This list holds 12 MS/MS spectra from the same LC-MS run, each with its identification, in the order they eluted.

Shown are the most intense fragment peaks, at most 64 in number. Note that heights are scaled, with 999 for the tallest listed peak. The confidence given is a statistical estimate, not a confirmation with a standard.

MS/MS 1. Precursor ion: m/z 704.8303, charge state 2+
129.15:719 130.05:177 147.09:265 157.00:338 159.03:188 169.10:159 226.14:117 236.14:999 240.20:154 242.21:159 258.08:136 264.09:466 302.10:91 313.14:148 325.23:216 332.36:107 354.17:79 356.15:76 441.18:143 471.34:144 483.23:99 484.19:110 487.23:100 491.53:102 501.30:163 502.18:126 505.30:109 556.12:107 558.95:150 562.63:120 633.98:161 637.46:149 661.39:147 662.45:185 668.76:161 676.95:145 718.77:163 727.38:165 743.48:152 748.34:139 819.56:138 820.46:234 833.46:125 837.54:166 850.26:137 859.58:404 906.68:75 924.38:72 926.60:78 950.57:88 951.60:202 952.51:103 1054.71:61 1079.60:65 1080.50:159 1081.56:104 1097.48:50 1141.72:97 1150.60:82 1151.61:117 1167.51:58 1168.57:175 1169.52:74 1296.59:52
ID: GSNAEMAGMEVGKK
Est. probability: 90%
Modified residues: none; Error: -1.8 ppm; Species: Mus musculus
Fragment ions:
- 129.15: y1-18
- 147.09: y1
- 242.21: b3-17
- 302.10: a4
- 313.14: b4-17
- 332.36: y3
- 441.18: b5-18
- 661.39: b7
- 748.34: y7
- 819.56: y8
- 950.57: y9
- 1079.60: y10
- 1150.60: y11

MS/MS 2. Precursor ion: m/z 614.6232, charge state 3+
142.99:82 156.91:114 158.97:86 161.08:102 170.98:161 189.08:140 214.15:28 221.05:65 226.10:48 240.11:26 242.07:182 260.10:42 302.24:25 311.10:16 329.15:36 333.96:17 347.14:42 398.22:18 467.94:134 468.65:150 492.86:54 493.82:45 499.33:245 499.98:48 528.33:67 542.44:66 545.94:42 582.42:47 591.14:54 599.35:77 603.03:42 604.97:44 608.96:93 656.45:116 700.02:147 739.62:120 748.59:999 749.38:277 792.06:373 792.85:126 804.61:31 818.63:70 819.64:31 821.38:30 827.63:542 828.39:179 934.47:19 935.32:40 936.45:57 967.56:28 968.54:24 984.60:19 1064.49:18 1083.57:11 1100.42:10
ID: STASPSNNVYSGGSMARR
Est. probability: 99%
Modified residues: none; Error: -0.5 ppm; Species: Mus musculus
Fragment ions:
- 161.08: a2
- 170.98: b2-18
- 189.08: b2
- 242.07: b3-18
- 260.10: b3
- 347.14: b4
- 492.86: y9(2+)
- 499.33: y14(3+)
- 542.44: y10(2+)
- 599.35: y11(2+)
- 608.96: parent-18(3+)
- 656.45: y12(2+)
- 700.02: y13(2+)
- 739.62: y14-18(2+)
- 748.59: y14(2+)
- 792.06: y15(2+)
- 821.38: y8
- 827.63: y16(2+)
- 984.60: y9
- 1083.57: y10

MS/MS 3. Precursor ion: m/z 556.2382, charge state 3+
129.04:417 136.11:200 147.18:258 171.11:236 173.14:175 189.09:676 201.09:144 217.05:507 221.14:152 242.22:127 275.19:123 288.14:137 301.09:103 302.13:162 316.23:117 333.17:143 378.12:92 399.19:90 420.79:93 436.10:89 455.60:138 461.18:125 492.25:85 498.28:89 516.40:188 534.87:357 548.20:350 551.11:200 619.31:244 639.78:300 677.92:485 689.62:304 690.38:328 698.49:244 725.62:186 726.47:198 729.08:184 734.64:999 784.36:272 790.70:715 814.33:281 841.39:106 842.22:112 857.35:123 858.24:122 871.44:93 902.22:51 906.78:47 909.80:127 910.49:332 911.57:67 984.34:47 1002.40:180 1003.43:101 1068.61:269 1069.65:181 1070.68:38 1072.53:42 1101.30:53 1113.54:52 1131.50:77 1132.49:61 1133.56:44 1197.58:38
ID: SEATFEMSMHHTMK
Est. probability: 99%
Modified residues: none; Error: -1.3 ppm; Species: Mus musculus
Fragment ions:
- 129.04: y1-18
- 147.18: y1
- 189.09: a2
- 217.05: b2
- 288.14: b3
- 378.12: y9(3+)
- 436.10: y7(2+)
- 498.28: y4-18
- 516.40: y4
- 639.78: y10(2+)
- 690.38: y11(2+)
- 784.36: y6
- 790.70: y13(2+)
- 871.44: y7
- 984.34: y8-18
- 1002.40: y8
- 1003.43: y8 iso1
- 1113.54: y9-18
- 1131.50: y9
- 1132.49: y9 iso1

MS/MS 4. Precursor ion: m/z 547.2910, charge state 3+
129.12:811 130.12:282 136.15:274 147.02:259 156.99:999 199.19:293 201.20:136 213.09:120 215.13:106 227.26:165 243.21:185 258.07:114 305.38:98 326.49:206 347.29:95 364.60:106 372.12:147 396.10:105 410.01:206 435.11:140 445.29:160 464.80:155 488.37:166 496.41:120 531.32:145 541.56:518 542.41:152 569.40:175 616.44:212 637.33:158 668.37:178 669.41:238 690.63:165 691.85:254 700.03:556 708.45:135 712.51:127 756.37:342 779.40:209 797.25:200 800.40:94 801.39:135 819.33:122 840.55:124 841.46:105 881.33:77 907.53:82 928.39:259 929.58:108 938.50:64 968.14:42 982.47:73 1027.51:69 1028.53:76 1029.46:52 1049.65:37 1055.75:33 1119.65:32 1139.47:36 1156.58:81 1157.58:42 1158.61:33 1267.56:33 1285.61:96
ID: KILEEVMEKETYK
Est. probability: 99%
Modified residues: none; Error: -1.6 ppm; Species: Mus musculus
Fragment ions:
- 129.12: y1-18
- 136.15: imm. Y
- 147.02: y1
- 464.80: y7(2+)
- 541.56: parent-18(3+)
- 668.37: y5
- 700.03: y11(2+)
- 712.51: b6
- 756.37: y12(2+)
- 797.25: y6
- 928.39: y7
- 929.58: y7 iso1
- 1027.51: y8
- 1139.47: y9-17
- 1156.58: y9
- 1157.58: y9 iso1
- 1267.56: y10-18
- 1285.61: y10

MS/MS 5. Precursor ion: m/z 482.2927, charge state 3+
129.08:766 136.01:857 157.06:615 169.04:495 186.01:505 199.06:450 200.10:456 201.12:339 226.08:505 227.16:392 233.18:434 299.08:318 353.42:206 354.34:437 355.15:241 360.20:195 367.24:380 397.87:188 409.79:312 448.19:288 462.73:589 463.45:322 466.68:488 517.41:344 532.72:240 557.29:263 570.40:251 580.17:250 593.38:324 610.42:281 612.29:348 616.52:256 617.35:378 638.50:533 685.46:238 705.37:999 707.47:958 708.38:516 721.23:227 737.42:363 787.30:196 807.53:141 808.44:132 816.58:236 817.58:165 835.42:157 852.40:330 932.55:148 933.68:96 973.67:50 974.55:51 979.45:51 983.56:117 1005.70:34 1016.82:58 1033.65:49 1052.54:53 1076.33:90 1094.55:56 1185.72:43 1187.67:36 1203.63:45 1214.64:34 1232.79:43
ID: ANLITPQPPIRPK
Est. probability: 99%
Modified residues: none; Error: +0.1 ppm; Species: Mus musculus
Fragment ions:
- 129.08: y1-18
- 186.01: b2
- 226.08: y2-18
- 299.08: b3
- 354.34: y6(2+)
- 466.68: b9(2+) or y8(2+)
- 517.41: y9(2+)
- 610.42: y5 or b6
- 707.47: y6
- 708.38: y6 iso1
- 835.42: b8 or y7
- 932.55: y8 or b9
- 1033.65: y9

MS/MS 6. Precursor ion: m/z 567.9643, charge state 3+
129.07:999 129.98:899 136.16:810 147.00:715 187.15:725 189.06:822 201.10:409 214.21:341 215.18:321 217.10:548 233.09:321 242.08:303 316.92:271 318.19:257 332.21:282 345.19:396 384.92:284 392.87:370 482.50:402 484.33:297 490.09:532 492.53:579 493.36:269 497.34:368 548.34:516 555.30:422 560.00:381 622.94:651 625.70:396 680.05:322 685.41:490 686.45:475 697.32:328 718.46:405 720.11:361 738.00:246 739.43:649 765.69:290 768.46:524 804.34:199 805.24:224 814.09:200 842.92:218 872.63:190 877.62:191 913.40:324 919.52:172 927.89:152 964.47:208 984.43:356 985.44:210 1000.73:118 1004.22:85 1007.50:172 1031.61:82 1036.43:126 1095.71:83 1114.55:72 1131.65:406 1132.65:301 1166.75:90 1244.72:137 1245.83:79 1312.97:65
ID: SEQILFAEVHSSNIK
Est. probability: 99%
Modified residues: none; Error: -1.3 ppm; Species: Mus musculus
Fragment ions:
- 129.07: y1-18
- 147.00: y1
- 189.06: a2
- 217.10: b2
- 345.19: b3
- 392.87: y7(2+)
- 548.34: y5
- 622.94: y11(2+)
- 685.41: y6
- 718.46: b6
- 913.40: y8
- 984.43: y9
- 985.44: y9 iso1
- 1114.55: y10-17
- 1131.65: y10
- 1132.65: y10 iso1
- 1244.72: y11
- 1245.83: y11 iso1

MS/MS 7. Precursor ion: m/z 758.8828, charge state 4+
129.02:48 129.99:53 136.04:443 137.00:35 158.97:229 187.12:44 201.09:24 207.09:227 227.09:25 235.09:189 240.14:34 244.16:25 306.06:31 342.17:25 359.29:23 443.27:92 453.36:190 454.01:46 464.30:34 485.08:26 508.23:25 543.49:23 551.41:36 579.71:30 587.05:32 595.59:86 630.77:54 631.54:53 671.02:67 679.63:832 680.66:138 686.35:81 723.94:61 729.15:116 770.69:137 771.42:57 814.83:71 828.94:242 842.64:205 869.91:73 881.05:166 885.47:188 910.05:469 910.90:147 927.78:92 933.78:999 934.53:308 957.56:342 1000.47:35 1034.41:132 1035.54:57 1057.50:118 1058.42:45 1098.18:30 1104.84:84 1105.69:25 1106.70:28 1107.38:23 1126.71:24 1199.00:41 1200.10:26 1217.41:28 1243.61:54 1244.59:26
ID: YAASDSEPERDELLVPAAAGPYATVQRR
Est. probability: 90%
Modified residues: none; Error: +0.7 ppm; Species: Mus musculus
Fragment ions:
- 136.04: imm. Y
- 207.09: a2
- 235.09: b2
- 306.06: b3
- 508.23: b5
- 595.59: y11(2+)
- 679.63: y13(2+)
- 729.15: y14(2+)
- 770.69: y21(3+)
- 881.05: y24(3+)
- 910.05: y25(3+)
- 933.78: y26(3+)
- 957.56: y27(3+) or b18(2+)
- 1243.61: y12-17
- 1244.59: y12-17 iso1

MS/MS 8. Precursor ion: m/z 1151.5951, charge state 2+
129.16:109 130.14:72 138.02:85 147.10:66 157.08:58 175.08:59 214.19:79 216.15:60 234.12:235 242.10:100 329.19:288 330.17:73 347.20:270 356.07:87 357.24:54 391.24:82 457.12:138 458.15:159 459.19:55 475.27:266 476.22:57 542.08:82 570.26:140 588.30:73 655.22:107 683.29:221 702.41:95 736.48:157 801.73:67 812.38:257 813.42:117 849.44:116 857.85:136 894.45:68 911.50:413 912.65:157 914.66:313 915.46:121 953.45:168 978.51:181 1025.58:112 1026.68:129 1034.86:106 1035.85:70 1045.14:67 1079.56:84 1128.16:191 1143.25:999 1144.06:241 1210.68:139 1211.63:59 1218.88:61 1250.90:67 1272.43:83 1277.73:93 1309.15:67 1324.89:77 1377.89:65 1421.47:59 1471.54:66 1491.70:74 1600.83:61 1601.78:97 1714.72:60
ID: RGDQILEVNGQNFENIQLSK
Est. probability: 99%
Modified residues: none; Error: +1.9 ppm; Species: Mus musculus
Fragment ions:
- 129.16: a1 or y1-18
- 147.10: y1
- 214.19: b2
- 216.15: y2-18
- 234.12: y2
- 329.19: b3 or y3-18
- 347.20: y3
- 457.12: b4
- 458.15: y4-17
- 459.19: y4-17 iso1
- 475.27: y4
- 476.22: y4 iso1
- 570.26: b5
- 588.30: y5
- 683.29: b6
- 702.41: y6
- 736.48: b13(2+)
- 812.38: b7
- 857.85: b15(2+) or y15-18(2+)
- 894.45: b8-17
- 911.50: b8
- 912.65: b8 iso1
- 914.66: b16(2+) or y16-18(2+)
- 978.51: y8
- 1025.58: b9
- 1045.14: y18(2+)
- 1210.68: b11
- 1211.63: b11 iso1
- 1277.73: y11
- 1600.83: b14
- 1601.78: y14-18
- 1714.72: b15

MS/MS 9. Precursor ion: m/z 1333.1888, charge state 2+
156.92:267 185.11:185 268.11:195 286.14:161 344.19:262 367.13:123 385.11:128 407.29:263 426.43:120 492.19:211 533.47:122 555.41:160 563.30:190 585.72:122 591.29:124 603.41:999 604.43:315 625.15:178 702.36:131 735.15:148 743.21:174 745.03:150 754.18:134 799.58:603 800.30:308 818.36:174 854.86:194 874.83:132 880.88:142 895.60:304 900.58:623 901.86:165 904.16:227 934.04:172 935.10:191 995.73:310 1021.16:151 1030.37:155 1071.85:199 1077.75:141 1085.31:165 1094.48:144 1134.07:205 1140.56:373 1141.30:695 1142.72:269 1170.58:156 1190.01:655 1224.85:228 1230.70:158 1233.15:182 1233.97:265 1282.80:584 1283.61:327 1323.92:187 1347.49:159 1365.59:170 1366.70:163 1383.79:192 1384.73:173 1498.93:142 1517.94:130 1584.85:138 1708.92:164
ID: VTSPSSGYSSQSNTPTALTPVPVFLK
Est. probability: 90%
Modified residues: none; Error: -0.6 ppm; Species: Mus musculus
Fragment ions:
- 367.13: b4-18
- 385.11: b4
- 407.29: y3
- 603.41: y5
- 604.43: y5 iso1
- 702.36: y6
- 799.58: y7
- 900.58: y8
- 1140.56: a12
- 1141.30: y22(2+)
- 1190.01: y23(2+)
- 1233.15: y24(2+)
- 1282.80: y12
- 1283.61: y12 iso1
- 1365.59: b14-18
- 1366.70: b14-18 iso1
- 1383.79: y13
- 1384.73: y13 iso1
- 1584.85: y15

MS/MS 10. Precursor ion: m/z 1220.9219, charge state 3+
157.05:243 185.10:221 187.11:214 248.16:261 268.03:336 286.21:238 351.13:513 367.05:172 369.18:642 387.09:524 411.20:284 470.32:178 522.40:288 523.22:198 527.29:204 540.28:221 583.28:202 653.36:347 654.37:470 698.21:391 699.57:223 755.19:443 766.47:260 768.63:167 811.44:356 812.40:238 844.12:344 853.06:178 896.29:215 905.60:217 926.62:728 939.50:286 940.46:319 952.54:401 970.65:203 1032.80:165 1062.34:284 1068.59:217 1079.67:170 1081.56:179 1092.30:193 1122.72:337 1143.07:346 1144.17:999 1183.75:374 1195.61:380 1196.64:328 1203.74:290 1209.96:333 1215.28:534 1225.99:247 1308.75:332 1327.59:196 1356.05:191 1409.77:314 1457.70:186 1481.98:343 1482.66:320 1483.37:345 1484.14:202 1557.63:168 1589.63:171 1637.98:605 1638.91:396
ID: SPTTPVDPERQWNLTSPSEETLNEGEILEYTK
Est. probability: 99%
Modified residues: none; Error: -1.1 ppm; Species: Mus musculus
Fragment ions:
- 157.05: a2
- 185.10: b2
- 248.16: y2
- 286.21: b3
- 369.18: b4-18
- 387.09: b4
- 411.20: y3
- 540.28: y4
- 583.28: b6
- 653.36: y5
- 698.21: b7 or b12(2+)
- 755.19: b13(2+)
- 766.47: y6
- 811.44: b14(2+)
- 905.60: b16(2+)
- 926.62: y16(2+)
- 952.54: y8
- 1062.34: b19(2+)
- 1081.56: y9
- 1092.30: y28(3+)
- 1195.61: y10
- 1196.64: y10 iso1
- 1215.28: parent-18(3+)
- 1308.75: y11
- 1409.77: y12
- 1481.98: y25(2+)
- 1589.63: y27(2+)
- 1637.98: y28(2+)

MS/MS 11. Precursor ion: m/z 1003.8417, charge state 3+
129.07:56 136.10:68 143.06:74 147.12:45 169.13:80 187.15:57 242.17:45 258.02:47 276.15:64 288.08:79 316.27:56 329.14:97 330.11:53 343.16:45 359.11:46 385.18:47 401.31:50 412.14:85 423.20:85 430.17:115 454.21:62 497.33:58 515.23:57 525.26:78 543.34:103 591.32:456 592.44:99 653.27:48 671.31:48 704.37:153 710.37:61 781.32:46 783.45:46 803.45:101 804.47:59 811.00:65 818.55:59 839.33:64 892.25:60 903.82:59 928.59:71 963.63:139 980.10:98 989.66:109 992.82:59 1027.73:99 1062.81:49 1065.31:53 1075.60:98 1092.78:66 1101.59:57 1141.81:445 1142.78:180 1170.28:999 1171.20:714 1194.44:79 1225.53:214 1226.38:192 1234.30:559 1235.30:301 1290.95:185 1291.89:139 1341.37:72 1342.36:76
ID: AAADTLQGPMQAAYREAFQSVVLPAFEK
Est. probability: 99%
Modified residues: none; Error: -1.1 ppm; Species: Mus musculus
Fragment ions:
- 129.07: y1-18
- 136.10: imm. Y
- 143.06: b2
- 147.12: y1
- 276.15: y2
- 329.14: b4
- 412.14: b5-18
- 423.20: y3
- 430.17: b5
- 515.23: a6
- 525.26: b6-18
- 543.34: b6
- 591.32: y5
- 592.44: y5 iso1
- 653.27: b7-18
- 671.31: b7
- 704.37: y6
- 710.37: b8-18
- 803.45: y7
- 804.47: y7 iso1
- 811.00: y14(2+)
- 963.63: y17(2+)
- 980.10: y27(3+)
- 989.66: y9
- 1027.73: y18(2+)
- 1141.81: y20(2+)
- 1170.28: y21(2+)
- 1225.53: y22-17(2+) or y22-18(2+)
- 1234.30: y22(2+)
- 1290.95: y23(2+)
- 1341.37: y24(2+)

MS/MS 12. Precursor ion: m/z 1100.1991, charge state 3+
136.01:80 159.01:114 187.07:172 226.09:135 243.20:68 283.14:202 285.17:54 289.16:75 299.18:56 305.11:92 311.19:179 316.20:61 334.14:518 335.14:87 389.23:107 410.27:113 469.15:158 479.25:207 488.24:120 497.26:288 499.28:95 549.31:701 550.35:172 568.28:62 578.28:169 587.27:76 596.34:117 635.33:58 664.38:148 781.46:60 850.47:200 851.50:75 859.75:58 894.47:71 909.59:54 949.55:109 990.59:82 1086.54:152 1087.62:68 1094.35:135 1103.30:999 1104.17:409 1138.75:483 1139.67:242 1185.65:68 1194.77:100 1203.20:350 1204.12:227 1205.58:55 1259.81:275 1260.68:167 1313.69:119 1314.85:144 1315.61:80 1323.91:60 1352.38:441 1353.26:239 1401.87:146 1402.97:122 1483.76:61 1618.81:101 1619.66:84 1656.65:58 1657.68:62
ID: SVFYVGQLEAPQYVVSCDGAVHVWDPFTGK
Est. probability: 99%
Modified residues: none; Error: -1.5 ppm; Species: Mus musculus
Fragment ions:
- 136.01: imm. Y
- 159.01: imm. W
- 187.07: b2
- 305.11: y3
- 316.20: b3-18
- 334.14: b3
- 479.25: b4-18
- 497.26: b4
- 549.31: y5
- 550.35: y5 iso1
- 568.28: a5
- 578.28: b5-18
- 596.34: b5
- 635.33: b6-18
- 664.38: y6
- 781.46: b7
- 850.47: y7
- 851.50: y7 iso1
- 859.75: y16(2+)
- 894.47: b8
- 949.55: y8
- 990.59: y18(2+)
- 1086.54: y9
- 1087.62: y9 iso1
- 1103.30: y20(2+)
- 1138.75: y21(2+)
- 1185.65: y10
- 1203.20: y22(2+)
- 1259.81: y23(2+)
- 1313.69: y12
- 1314.85: y24-18(2+)
- 1323.91: y24(2+)
- 1352.38: y25(2+)
- 1401.87: y26(2+)
- 1618.81: y15
- 1619.66: y15 iso1

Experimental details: organism=Mus musculus. Sample conditions: strain: Swiss; material: brain synaptic membrane fraction; time: postnatal day 15. The proteins had been digested by trypsin. The fragmentation method was HCD, and the measurements were made on Orbitrap Fusion. Fragment masses are of low resolution, good to about 0.5 m/z.